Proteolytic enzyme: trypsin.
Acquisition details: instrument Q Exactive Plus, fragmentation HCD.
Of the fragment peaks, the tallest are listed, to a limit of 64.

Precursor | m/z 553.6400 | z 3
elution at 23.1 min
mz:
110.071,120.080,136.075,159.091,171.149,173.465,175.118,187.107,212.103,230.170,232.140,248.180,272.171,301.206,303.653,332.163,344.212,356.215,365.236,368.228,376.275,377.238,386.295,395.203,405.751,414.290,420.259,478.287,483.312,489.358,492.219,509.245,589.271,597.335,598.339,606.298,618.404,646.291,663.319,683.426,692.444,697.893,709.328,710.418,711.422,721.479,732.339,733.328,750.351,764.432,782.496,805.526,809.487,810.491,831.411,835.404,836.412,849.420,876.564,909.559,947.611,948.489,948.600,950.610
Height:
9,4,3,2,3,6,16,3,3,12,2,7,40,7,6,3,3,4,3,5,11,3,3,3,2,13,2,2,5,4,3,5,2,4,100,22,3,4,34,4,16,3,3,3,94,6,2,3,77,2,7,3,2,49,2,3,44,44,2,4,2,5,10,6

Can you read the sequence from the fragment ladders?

Precursor: m/z 553.6400; charge: 3+; neutral mass: 1657.898 Da.

Stepping through the y ions from the C-terminus, beginning from water plus a proton (19.018):
y1 175.118: +156.100 = R
y2 232.140: +57.022 = G
y3 395.203: +163.063 = Y
y4 509.245: +114.042 = N
y5 606.298: +97.053 = P
y6 663.319: +57.021 = G
y7 750.351: +87.032 = S
y8 849.420: +99.069 = V
y9 948.489: +99.069 = V
From: last y ion; to: whole peptide (MH+); difference: 710.42 = residues left unassigned

Start at 1.007 (a proton) and follow the b series from the N-terminus:
b? 483.312: +482.305 = tentatively P + R, after taking off the terminal +229.16, order unknown
b? 598.339: +115.027 = D
b? 711.422: +113.083 = L/I
b? 810.491: +99.069 = V
b? 909.559: +99.068 = V

Sequence with mass gaps: <482.305>DLVVSGPNYGR. Each L may be isoleucine.

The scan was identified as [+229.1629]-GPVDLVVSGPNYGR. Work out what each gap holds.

[+229.1629]-GPV accounts for the 482.305 gap (calc. 482.306).
Peptide mass: 1657.899 Da (calculated).

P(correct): 0.99
What each peak is: 598.34 (b4), 711.42 (b5), 750.35 (y7), 810.49 (b6), 849.42 (y8), 663.32 (y6), 606.30 (y5), 175.12 (y1), 230.17 (tag ion), 782.50 (a6), 303.65 (y5++), 948.49 (y9), 483.31 (b3), 509.25 (y4), 683.43 (a5), 646.29 (y6-NH3), 909.56 (b7), 395.20 (y3), 136.08 (Imm-Y), 733.33 (y7-NH3), 212.10 (internal PN), 187.11 (internal VS), 492.22 (y4-NH3), 332.16 (y6++), 589.27 (y5-NH3), 831.41 (y8-H2O), 232.14 (y2), 732.34 (y7-H2O)